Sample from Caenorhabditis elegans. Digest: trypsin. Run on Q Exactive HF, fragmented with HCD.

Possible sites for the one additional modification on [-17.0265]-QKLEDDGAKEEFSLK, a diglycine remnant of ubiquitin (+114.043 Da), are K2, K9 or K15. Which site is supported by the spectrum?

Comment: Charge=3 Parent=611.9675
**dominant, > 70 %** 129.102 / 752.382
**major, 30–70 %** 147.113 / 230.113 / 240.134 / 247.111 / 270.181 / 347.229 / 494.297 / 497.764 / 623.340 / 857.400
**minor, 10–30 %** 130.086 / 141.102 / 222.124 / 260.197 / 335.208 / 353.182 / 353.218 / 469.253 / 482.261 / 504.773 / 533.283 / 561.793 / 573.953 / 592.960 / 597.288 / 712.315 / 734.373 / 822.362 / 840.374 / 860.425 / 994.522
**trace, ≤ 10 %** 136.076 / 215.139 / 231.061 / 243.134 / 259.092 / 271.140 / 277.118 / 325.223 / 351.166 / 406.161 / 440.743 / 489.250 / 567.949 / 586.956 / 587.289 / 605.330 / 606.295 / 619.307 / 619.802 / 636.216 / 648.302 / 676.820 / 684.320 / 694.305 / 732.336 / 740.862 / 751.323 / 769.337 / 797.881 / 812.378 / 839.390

The ion evidence from y1 at 147.113, y5 at 623.340 and y6 at 752.382 matches a modified K9 and not a modification on K15. Ion(s) b2 at 240.134, b3 at 353.218 and y7^2 at 497.764: match for K9, no match for K2. The peptide is [-17.0265]-QKLEDDGAK[+114.0429]EEFSLK; the site is K9.

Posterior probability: 0.99
Assignments:
m/z 752.382: y6
m/z 129.102: y1-18
m/z 240.134: b2
m/z 147.113: y1
m/z 623.340: y5
m/z 494.297: y4
m/z 347.229: y3
m/z 497.764: y7^2
m/z 353.218: b3
m/z 130.086: y1-17
m/z 597.288: b5
m/z 712.315: b6
m/z 994.522: y7
m/z 335.208: b3-18
m/z 840.374: b8
m/z 482.261: b4
m/z 260.197: y2
m/z 533.283: y8^2
m/z 734.373: y6-18
m/z 222.124: b2-18
m/z 822.362: b8-18
m/z 561.793: y9^2
m/z 243.134: int LE
m/z 215.139: int LE-28
m/z 684.320: a6
m/z 769.337: b7
m/z 797.881: y13^2
m/z 694.305: b6-18
m/z 231.061: int DD
m/z 812.378: a8
m/z 732.336: y12-18^2
m/z 277.118: int EF
m/z 676.820: y11^2
m/z 489.250: y7-17^2
m/z 406.161: int EEF
m/z 606.295: precursor-17^3
m/z 325.223: a3
m/z 605.330: y5-18
m/z 619.307: y10^2
m/z 259.092: int EE
m/z 648.302: int K[+114.0429]EEF
m/z 751.323: b7-18